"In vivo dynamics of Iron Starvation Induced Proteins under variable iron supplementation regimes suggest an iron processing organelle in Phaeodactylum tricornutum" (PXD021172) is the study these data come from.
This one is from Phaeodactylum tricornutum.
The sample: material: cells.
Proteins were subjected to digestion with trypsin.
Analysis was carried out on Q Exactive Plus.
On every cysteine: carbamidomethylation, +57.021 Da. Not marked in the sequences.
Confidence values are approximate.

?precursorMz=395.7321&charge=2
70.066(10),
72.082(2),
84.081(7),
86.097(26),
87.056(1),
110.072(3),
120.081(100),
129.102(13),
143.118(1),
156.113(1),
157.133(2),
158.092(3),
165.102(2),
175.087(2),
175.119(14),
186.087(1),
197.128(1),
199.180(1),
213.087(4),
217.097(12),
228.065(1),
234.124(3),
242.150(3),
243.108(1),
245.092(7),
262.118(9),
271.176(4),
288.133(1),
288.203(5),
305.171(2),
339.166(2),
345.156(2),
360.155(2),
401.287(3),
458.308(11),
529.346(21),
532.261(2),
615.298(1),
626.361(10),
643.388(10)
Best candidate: FNAGLLR [confident]
PTMs: none; Explained intensity: 76%; Bonds covered: 6 of 6; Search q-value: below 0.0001; Protein's organism: Phaeodactylum tricornutum; Measured neutral mass: 789.450 Da
Explained peaks: [(86.097, "Imm-L/I"), (87.056, "Imm-N"), (120.081, "Imm-F"), (158.092, "y1-NH3"), (175.119, "y1"), (186.087, "internal NA"), (234.124, "a2"), (242.150, "internal AGL"), (243.108, "internal NAG"), (245.092, "b2-NH3"), (262.118, "b2"), (271.176, "y2-NH3"), (288.203, "y2"), (401.287, "y3"), (458.308, "y4"), (529.346, "y5"), (626.361, "y6-NH3"), (643.388, "y6")]